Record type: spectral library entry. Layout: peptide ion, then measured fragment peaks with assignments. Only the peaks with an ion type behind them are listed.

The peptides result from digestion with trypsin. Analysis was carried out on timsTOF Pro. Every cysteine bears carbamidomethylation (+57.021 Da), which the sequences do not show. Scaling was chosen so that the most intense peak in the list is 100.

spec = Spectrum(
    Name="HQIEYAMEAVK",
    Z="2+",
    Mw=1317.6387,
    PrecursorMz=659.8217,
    ms2=[(249.095, 23, "b2-NH3"), (266.120, 18, "b2"), (336.154, 24, "b5++"), (361.194, 27, "b3-H2O"), (371.191, 17, "internal QIE"), (379.201, 60, "b3"), (493.204, 23, "b8-NH3++"), (648.332, 23, "y6"), (651.309, 28, "parent-NH3++"), (671.303, 15, "b5"), (742.336, 69, "b6"), (811.393, 29, "y7"), (873.378, 27, "b7"), (940.436, 90, "y8"), (1053.521, 100, "y9"), (1073.462, 29, "b9"), (1181.572, 38, "y10")]
)
Posterior probability: 99%

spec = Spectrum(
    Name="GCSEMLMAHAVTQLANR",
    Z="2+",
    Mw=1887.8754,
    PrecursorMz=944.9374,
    ms2=[(360.203, 29, "y3"), (473.273, 52, "y4"), (565.161, 57, "b5"), (606.313, 36, "y11++"), (650.258, 30, "a6"), (660.248, 34, "b6-H2O"), (678.253, 62, "b6"), (702.380, 49, "y6"), (728.381, 61, "y13++"), (801.444, 30, "y7"), (872.486, 100, "y8"), (935.927, 34, "parent-H2O++"), (1017.384, 57, "b9"), (1080.583, 39, "y10"), (1324.708, 29, "y12")]
)
Posterior probability: 99%